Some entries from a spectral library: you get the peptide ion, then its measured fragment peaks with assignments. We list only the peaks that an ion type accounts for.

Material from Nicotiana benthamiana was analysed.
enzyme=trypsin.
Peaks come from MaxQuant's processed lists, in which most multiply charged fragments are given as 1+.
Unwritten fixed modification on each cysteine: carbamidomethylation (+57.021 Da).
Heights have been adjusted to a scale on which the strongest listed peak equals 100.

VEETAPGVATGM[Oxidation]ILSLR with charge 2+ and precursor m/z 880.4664
[
{201.123, 4%} "a2"
{229.118, 9%} "b2"
{254.150, 4%} "int PGV"
{358.160, 5%} "b3"
{431.178, 5%} "int EETA"
{441.198, 4%} "b4-H2O"
{502.251, 4%} "a5"
{512.236, 6%} "b5-H2O"
{530.245, 5%} "b5"
{805.461, 4%} "y7"
{906.508, 7%} "y8"
{913.547, 5%} "y9-CH4SO"
{977.546, 15%} "y9"
{1133.635, 4%} "y11"
{1166.688, 37%} "y12-CH4SO"
{1230.687, 100%} "y12"
{1301.726, 11%} "y13"
]
Match confidence: 99%

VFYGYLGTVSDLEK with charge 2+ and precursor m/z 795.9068
[
{120.081, 42%} "F immonium"
{136.076, 54%} "Y immonium"
{147.113, 11%} "y1"
{219.149, 60%} "a2"
{247.144, 45%} "b2"
{384.155, 21%} "int YGY"
{467.229, 11%} "b4"
{591.298, 20%} "y5"
{690.367, 12%} "y6"
{791.414, 16%} "y7"
{848.435, 100%} "y8"
{961.521, 63%} "y9"
{1124.582, 25%} "y10"
{1181.604, 65%} "y11"
{1344.668, 66%} "y12"
]
Match confidence: 99%

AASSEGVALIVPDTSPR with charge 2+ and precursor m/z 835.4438
[
{143.082, 6%} "b2"
{175.119, 11%} "y1"
{460.251, 18%} "y4"
{574.285, 7%} "a7"
{584.266, 7%} "b7-H2O"
{602.277, 8%} "b7"
{655.304, 9%} "b8-H2O"
{672.328, 73%} "y6"
{771.399, 68%} "y7"
{786.398, 11%} "b9"
{884.483, 66%} "y8"
{899.485, 6%} "b10"
{997.567, 57%} "y9"
{1068.604, 100%} "y10"
{1167.675, 14%} "y11"
{1224.695, 33%} "y12"
]
Match confidence: 99%